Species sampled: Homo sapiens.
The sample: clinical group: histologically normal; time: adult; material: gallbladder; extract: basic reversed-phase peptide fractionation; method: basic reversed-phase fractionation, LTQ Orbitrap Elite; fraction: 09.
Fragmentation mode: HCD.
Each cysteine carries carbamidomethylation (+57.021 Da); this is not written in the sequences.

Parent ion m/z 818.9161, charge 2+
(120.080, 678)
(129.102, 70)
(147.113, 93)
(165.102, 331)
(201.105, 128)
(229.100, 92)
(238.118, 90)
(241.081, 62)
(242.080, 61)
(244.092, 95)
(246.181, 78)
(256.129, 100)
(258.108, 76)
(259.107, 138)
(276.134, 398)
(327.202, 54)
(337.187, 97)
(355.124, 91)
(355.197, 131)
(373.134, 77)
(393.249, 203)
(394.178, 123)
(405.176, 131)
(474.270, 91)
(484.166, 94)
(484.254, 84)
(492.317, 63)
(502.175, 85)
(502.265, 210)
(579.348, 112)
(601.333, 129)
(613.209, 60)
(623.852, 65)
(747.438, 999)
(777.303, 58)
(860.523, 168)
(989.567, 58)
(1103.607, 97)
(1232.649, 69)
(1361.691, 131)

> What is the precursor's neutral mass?
M = (m/z − 1.00728) × 2 = 1635.818 Da.

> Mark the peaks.
Imm-F 120.080, y1-H2O 129.102, y1 147.113, internal-PAS-H2O 238.118, internal-EN 244.092, y2 246.181, internal-PAS 256.129, internal-QE 258.108, b2-NH3 259.107, b2 276.134, internal-EEN-H2O 355.124, internal-PASV 355.197, internal-EEN 373.134, y3 393.249, b3 405.176, y4 492.317, internal-EENE 502.175, internal-PASVF 502.265, y5 579.348, internal-PASVFV 601.333, y7 747.438, b6 777.303, y8 860.523, y9 989.567, y10 1103.607, y11 1232.649, y12 1361.691

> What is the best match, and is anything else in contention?
1. FQEENEIPASVFVK, almost certain, 99%

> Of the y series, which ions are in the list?
y1, y2, y3, y4, y5, y7, y8, y9, y10, y11 and y12.